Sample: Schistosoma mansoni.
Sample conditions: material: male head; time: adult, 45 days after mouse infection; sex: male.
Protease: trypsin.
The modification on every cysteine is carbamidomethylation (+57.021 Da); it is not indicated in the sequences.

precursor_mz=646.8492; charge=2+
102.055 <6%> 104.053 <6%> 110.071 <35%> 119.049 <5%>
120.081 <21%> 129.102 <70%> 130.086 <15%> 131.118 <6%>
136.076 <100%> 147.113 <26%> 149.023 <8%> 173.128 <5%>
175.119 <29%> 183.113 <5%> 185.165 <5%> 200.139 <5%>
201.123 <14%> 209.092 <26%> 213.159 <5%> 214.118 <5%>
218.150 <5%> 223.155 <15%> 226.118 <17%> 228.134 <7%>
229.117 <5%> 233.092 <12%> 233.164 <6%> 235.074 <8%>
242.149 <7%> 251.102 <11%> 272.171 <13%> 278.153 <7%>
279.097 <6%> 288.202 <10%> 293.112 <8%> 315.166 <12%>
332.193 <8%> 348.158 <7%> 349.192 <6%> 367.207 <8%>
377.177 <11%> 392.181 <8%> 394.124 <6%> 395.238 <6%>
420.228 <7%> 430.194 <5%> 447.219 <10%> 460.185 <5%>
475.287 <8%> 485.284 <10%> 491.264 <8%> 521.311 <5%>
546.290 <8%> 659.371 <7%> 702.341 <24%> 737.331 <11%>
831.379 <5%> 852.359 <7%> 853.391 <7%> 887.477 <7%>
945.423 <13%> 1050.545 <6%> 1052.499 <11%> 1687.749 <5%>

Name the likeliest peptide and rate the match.
NKYEVLVDNAK
Estimated confidence: 0.99

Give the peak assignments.
| m/z | ion |
|---|---|
| 102.06 | imm. E |
| 129.10 | y1-18 |
| 130.09 | y1-17 |
| 136.08 | imm. Y |
| 147.11 | y1 |
| 200.14 | y2-18 |
| 201.12 | y2-17 |
| 218.15 | y2 |
| 226.12 | b2-17 |
| 315.17 | y3-17 |
| 332.19 | y3 |
| 392.18 | YEV internal |
| 430.19 | y4-17 |
| 447.22 | y4 |
| 546.29 | y5 |
| 659.37 | y6 |
| 887.48 | y8 |
| 1050.55 | y9 |

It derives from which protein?
Calreticulin (Q06814), residues 178 to 188; it is shared, with other genes numbering 1.